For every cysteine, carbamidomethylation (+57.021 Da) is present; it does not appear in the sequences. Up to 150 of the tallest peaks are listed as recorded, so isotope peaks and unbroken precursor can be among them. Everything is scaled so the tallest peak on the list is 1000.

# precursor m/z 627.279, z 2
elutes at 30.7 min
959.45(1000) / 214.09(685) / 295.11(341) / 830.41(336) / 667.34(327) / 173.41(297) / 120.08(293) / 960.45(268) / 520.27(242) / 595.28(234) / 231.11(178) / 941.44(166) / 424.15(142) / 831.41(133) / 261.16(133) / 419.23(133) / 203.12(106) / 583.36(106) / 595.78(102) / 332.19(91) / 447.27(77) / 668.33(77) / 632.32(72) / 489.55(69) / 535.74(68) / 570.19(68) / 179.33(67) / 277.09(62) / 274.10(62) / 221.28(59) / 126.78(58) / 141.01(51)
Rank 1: FM(+15.99)EYFTSAGGK, 99%
Modified residues: oxidation on M2
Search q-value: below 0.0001
Protein's organism: Ferrimicrobium acidiphilum
Measured neutral mass: 1252.543 Da
Order taken from the database: F1-M2, G9-K11
Annotated peaks:
261.16 y3
332.19 y4
419.23 y5
520.27 y6
667.34 y7
830.41 y8
959.45 y9
295.11 b2
424.15 b3
941.44 y9-H2O
231.11 b2-CH4SO
595.28 prec-CH4SO^2+
277.09 internal M(+15.99)E
120.08 imm. F
831.41 y8 isotope
960.45 y9 isotope

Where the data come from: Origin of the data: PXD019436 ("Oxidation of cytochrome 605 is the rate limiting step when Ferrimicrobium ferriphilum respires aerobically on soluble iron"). The sample was prepared from Ferrimicrobium acidiphilum DSM 19497. Sample conditions: strain: DSM 19497; material: cells. Cleaved with trypsin. Instrument and fragmentation method: Orbitrap Fusion, HCD.